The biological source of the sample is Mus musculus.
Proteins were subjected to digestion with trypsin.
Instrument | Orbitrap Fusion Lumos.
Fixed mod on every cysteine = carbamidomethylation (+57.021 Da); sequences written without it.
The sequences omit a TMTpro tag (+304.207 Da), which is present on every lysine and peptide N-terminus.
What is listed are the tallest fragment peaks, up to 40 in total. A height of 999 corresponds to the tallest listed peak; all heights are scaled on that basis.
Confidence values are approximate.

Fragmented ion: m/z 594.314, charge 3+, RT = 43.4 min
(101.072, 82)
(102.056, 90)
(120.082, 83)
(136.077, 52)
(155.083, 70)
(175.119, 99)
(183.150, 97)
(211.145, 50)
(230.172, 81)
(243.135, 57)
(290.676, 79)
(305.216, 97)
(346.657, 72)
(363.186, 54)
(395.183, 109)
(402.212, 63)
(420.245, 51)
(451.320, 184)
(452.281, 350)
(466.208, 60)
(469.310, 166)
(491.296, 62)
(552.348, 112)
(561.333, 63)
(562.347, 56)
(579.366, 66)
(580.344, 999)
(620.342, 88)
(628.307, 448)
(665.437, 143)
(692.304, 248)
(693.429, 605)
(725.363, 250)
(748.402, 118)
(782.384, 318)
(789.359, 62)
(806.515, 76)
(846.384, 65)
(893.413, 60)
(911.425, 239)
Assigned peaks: 101.07 imm. Q, 102.06 imm. E, 120.08 imm. F, 155.08 GP internal, 175.12 y(1), 243.14 LE internal, 305.22 tag ion, 346.66 y(6)(2+), 363.19 y(7)-CH4SO(2+), 395.18 y(7)(2+), 402.21 y(4)-CH4SO, 452.28 b(1), 466.21 y(4), 552.35 a(2), 580.34 b(2), 628.31 y(6)-CH4SO, 665.44 a(3), 692.30 y(6), 693.43 b(3), 725.36 y(7)-CH4SO, 782.38 y(8)-CH4SO, 789.36 y(7), 806.52 b(4), 846.38 y(8), 911.43 y(9)-CH4SO
Leading candidate: FQILEGPPESM[Oxidation]GR [99%]
PTMs: oxidation on M11; Formula: C72[13C]7H126N18[15N]2O24S; Share of listed intensity explained: 79%; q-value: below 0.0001; From protein: Rab GDP dissociation inhibitor alpha (Gdi1, P50396); Protein positions: 56-68; Observed mass: 1779.920 Da